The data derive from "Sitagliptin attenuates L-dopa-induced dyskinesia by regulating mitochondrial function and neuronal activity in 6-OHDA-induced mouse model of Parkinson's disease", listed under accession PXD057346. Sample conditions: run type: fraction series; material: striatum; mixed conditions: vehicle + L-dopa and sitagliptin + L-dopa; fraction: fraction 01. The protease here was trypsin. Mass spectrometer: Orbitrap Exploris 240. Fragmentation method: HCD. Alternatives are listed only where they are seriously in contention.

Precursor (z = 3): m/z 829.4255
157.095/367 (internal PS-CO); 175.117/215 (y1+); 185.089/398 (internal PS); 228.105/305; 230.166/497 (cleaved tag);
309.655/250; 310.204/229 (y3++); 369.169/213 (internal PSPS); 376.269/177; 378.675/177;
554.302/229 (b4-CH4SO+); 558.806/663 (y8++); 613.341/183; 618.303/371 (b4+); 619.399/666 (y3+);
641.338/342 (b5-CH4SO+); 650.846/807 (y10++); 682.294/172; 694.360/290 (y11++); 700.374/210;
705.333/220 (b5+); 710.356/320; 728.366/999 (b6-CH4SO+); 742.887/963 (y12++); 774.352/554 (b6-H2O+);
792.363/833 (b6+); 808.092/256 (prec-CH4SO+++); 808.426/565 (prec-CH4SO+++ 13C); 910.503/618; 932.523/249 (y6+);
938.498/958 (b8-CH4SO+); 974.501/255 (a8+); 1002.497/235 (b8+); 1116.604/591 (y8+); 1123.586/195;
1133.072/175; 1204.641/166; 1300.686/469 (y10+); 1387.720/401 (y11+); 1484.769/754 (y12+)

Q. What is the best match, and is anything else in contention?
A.
- (tmt)-M(ox)GPSSSPIPSPSPSPTDSK(tmt)R - almost certain

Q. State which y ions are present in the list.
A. y1, y3, y6, y8, y10, y11 and y12.

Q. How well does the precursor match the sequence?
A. m/z calculated: 829.4369. Resulting error: -13.7 ppm.

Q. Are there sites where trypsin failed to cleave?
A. 1; cleavage was missed after K19.